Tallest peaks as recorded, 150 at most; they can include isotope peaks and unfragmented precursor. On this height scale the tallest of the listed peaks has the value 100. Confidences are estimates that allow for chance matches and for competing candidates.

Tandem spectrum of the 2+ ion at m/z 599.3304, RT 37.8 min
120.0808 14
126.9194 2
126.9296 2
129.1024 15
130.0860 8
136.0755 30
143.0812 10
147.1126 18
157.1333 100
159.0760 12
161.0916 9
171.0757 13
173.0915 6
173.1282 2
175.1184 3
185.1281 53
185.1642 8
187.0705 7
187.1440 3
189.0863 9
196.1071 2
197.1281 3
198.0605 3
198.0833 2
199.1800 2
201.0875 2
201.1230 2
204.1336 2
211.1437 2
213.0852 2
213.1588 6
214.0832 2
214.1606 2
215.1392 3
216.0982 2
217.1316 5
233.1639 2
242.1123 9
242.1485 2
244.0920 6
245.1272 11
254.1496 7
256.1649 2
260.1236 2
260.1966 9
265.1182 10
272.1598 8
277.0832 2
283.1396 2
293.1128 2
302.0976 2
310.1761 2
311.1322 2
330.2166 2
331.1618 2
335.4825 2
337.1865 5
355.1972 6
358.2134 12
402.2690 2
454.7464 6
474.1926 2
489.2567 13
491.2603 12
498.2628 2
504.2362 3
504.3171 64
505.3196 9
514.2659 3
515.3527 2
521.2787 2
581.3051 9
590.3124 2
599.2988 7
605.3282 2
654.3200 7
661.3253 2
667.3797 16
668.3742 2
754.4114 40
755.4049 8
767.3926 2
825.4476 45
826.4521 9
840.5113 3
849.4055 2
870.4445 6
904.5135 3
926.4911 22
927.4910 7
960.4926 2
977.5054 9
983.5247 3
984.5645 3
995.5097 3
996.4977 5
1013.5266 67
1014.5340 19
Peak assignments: 147.1126 [y1 +K] | 260.1966 [y2 +I] | 504.3171 [y4 +PF] | 667.3797 [y5 +Y] | 754.4114 [y6 +S] | 825.4476 [y7 +A] | 926.4911 [y8 +T] | 1013.5266 [y9 +S] | 185.1281 [b2 +AL] | 272.1598 [b3 +S] | 129.1024 [y1-H2O] | 130.0860 [y1-NH3] | 454.7464 [y8-H2O++] | 995.5097 [y9-H2O] | 996.4977 [y9-NH3] | 498.2628 [y9-H2O++] | 254.1496 [b3-H2O] | 355.1972 [b4-H2O] | 157.1333 [a2] | 159.0760 [internal AS] | 161.0916 [internal ST-CO] | 171.0757 [internal ST-H2O] | 173.0915 [internal TA] | 173.1282 [internal LS-CO] | 189.0863 [internal ST] | 201.1230 [internal LS] | 217.1316 [internal PF-CO] | 242.1123 [internal STA-H2O] | 245.1272 [internal PF] | 260.1236 [internal STA] | 358.2134 [internal PFI] | 120.0808 [immonium F] | 136.0755 [immonium Y] | 505.3196 [y4 isotope] | 826.4521 [y7 isotope] | 927.4910 [y8 isotope] | 1014.5340 [y9 isotope]
Top hit: ALSTASYPFIK
Assignment confidence: 99%
Other possibilities: none in contention
Mods: none
Elemental formula: C57H88N12O16
Theoretical neutral mass: 1196.6441 Da
Precursor mass error: +1.8 ppm
Share of listed intensity explained: 75%
Measured neutral mass: 1196.646 Da

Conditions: The digestion used trypsin. MS2 fragmentation method: HCD.